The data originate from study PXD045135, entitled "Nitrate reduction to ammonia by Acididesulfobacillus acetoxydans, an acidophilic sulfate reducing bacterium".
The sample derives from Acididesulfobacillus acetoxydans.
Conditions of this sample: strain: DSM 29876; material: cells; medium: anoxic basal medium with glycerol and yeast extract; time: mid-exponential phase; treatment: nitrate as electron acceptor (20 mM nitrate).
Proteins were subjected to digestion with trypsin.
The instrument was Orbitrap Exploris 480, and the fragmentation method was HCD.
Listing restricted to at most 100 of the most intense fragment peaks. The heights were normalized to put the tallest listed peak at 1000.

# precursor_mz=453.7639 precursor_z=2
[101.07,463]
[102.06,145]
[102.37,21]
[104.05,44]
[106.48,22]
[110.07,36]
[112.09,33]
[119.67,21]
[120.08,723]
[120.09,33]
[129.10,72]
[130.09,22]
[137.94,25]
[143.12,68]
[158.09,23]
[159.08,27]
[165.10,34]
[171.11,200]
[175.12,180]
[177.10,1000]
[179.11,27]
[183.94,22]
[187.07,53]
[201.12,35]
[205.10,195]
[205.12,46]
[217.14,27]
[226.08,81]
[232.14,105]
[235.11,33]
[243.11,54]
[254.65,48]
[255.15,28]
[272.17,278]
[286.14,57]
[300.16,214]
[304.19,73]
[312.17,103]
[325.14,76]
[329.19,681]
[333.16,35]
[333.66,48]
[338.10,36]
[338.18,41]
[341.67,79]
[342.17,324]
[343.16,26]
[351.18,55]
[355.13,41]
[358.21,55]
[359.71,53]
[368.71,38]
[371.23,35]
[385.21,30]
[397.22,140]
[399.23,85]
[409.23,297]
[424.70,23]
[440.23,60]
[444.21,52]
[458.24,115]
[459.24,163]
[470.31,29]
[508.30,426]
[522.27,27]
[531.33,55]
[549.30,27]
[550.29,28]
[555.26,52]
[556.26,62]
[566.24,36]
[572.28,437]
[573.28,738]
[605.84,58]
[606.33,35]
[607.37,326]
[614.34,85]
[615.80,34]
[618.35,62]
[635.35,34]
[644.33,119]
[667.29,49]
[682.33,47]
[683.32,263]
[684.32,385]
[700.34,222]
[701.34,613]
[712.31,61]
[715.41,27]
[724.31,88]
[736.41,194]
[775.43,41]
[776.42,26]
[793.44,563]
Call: LGEVVHPR
Posterior probability: 0.99
Other possibilities: none found
PTMs: none; Molecular formula: C40H67N13O11; Error: +5.5 ppm; Explained intensity: 29%; Cleavages seen: 7 of 7; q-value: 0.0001; Protein match: Small acid-soluble spore protein, alpha/beta-type, conserved site (DEACI_0550, A0A8S0W237); Residues the ladder does not order: none
Fragment annotation: Imm-E 102.06, Imm-H 110.07, Imm-R-NH3 112.09, a(2) 143.12, y(1)-NH3 158.09, b(2) 171.11, y(1) 175.12, y(4)^2+ 254.65, y(2) 272.17, internal GEV 286.14, b(3) 300.16, y(5)^2+ 304.19, y(6)-H2O^2+ 359.71, y(6)^2+ 368.71, a(4) 371.23, internal GEVV 385.21, y(7)^2+ 397.22, b(4) 399.23, y(3) 409.23, y(4) 508.30, y(5) 607.37, b(6) 635.35, y(6) 736.41, y(7)-H2O 775.43, y(7) 793.44
Probable second peptide in the scan: GFQNEPGR [z=2] - b(2) 205.10, y(2) 232.14, y(3) 329.19, b(3) 333.16, y(4) 458.24, y(5) 572.28, y(6) 700.34